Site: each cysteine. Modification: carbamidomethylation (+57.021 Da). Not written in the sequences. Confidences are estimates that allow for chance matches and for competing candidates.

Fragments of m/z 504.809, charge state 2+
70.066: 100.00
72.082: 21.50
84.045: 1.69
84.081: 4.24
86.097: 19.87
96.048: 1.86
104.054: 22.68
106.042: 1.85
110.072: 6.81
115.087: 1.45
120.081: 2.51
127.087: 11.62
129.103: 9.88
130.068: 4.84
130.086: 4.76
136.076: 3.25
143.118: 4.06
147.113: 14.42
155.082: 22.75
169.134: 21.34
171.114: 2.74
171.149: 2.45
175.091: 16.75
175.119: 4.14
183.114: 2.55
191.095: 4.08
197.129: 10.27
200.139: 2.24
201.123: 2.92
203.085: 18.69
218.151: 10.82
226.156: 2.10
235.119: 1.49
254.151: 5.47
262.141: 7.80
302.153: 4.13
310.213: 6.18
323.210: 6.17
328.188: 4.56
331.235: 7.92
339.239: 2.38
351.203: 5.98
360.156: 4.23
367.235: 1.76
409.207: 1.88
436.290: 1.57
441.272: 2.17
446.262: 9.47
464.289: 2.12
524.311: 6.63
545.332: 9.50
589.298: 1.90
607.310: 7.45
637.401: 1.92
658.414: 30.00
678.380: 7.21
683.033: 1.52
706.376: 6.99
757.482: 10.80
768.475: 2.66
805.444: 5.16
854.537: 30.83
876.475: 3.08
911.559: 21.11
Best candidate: PGPVLVDIAK (0.99)
Modified residues: none | Chemical formula: C47H81N11O13 | Share of listed intensity explained: 73% | Species: Streptomyces rimosus | Precursor neutral mass: 1007.603 Da
Assignments: 70.066 -> Imm-P, 72.082 -> Imm-V, 84.081 -> Imm-K-NH3, 86.097 -> Imm-L/I, 127.087 -> a2, 129.103 -> y1-H2O, 130.086 -> y1-NH3, 147.113 -> y1, 155.082 -> b2, 169.134 -> int(PV-CO), 197.129 -> int(PV), 200.139 -> y2-H2O, 201.123 -> y2-NH3, 218.151 -> y2, 254.151 -> int(GPV), 310.213 -> int(PVL), 323.210 -> a4, 328.188 -> int(LVD), 331.235 -> y3, 351.203 -> b4, 367.235 -> int(GPVL), 436.290 -> a5, 441.272 -> int(LVDI), 446.262 -> y4, 464.289 -> b5, 524.311 -> int(PVLVD), 545.332 -> y5, 658.414 -> y6, 678.380 -> b7, 757.482 -> y7, 854.537 -> y8, 911.559 -> y9

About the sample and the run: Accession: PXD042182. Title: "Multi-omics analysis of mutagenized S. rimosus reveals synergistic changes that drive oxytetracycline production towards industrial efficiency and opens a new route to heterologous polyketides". Organism of origin: Streptomyces rimosus subsp. rimosus. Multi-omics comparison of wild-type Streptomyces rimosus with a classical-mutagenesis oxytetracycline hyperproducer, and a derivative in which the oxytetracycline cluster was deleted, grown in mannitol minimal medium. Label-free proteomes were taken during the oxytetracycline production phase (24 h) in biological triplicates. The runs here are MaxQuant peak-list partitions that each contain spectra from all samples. Conditions of this sample: material: cells. The proteins underwent trypsin digestion. The instrument in this experiment was Q Exactive HF. Where isotope peaks gave a fragment's charge, it was converted to its singly charged m/z.